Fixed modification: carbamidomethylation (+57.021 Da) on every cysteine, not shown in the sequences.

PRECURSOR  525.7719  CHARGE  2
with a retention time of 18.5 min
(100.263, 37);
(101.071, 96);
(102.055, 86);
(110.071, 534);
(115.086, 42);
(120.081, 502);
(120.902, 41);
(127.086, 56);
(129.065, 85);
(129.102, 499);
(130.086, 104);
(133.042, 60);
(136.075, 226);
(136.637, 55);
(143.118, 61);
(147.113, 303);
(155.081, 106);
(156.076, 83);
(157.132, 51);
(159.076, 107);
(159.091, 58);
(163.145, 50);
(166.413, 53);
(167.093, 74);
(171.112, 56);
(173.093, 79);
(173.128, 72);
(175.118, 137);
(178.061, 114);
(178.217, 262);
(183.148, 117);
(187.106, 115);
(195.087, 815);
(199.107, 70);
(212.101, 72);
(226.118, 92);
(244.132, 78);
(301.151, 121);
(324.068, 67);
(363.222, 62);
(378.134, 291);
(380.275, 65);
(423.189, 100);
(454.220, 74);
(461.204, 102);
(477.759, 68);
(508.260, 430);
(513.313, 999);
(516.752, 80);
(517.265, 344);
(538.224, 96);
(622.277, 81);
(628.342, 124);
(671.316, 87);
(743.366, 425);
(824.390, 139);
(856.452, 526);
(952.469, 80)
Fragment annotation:
175.118,y1
513.313,y5
628.342,y6
743.366,y7
856.452,y8
195.087,b2
538.224,b5
167.093,a2
127.086,PG-CO internal
143.118,GL-CO internal
155.081,PG internal
171.112,GL internal
110.071,immonium H
Likeliest peptide: GHLDDPGLAR, confident
Modified residues: none
Formula: C44H71N15O15
Theoretical neutral mass: 1049.5254 Da
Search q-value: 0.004
Termini: one end was not made by the enzyme

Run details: Experimental condition: run type: standard; material: synthetic tryptic peptide pool. MS/MS on Orbitrap Fusion ETD, fragmentation by HCD. No biological sample was used; the peptides were synthesised.